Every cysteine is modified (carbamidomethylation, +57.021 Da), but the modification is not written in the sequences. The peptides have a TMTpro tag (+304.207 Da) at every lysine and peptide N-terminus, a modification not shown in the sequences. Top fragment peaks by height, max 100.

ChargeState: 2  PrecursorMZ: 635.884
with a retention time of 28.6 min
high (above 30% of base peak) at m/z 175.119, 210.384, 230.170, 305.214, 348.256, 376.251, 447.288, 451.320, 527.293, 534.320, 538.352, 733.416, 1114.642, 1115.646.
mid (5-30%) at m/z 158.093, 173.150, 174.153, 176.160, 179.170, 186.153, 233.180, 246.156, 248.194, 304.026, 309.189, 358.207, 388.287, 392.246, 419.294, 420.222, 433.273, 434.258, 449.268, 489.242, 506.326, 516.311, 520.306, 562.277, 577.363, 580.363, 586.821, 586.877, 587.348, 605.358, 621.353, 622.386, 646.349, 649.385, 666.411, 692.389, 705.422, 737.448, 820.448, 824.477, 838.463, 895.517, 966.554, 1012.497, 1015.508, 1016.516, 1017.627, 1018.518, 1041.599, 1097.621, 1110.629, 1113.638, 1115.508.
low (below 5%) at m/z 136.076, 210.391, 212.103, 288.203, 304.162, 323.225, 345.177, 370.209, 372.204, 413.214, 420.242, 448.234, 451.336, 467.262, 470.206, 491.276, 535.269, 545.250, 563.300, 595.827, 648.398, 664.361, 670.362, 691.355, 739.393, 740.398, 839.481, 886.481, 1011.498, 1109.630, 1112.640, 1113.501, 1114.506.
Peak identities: {"451.32": "y1+ +K", "538.35": "y2+ +S", "666.41": "y3+ +Q", "737.45": "y4+ +A", "824.48": "y5+ +S", "895.52": "y6+ +A", "376.25": "b1+ +A", "447.29": "b2+ +A", "534.32": "b3+ +S", "605.36": "b4+ +A", "733.42": "b5+ +Q", "820.45": "b6+ +S", "648.40": "y3-H2O+", "649.39": "y3-NH3+", "516.31": "b3-H2O+", "587.35": "b4-H2O+", "348.26": "a1+", "419.29": "a2+", "506.33": "a3+", "577.36": "a4+", "705.42": "a5+", "305.21": "cleaved tag"}
Proposed sequence: AASAQSK 0.99
PTMs: only the fixed ones
Formula: C42[13C]14H97N11[15N]4O17
Theoretical neutral mass: 1269.7538 Da
Explained intensity: 42%
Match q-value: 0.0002

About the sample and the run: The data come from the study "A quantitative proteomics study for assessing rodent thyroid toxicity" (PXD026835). The analysed material came from Rattus norvegicus. Proteins were cut into peptides with trypsin. Acquisition: HCD on Q Exactive HF.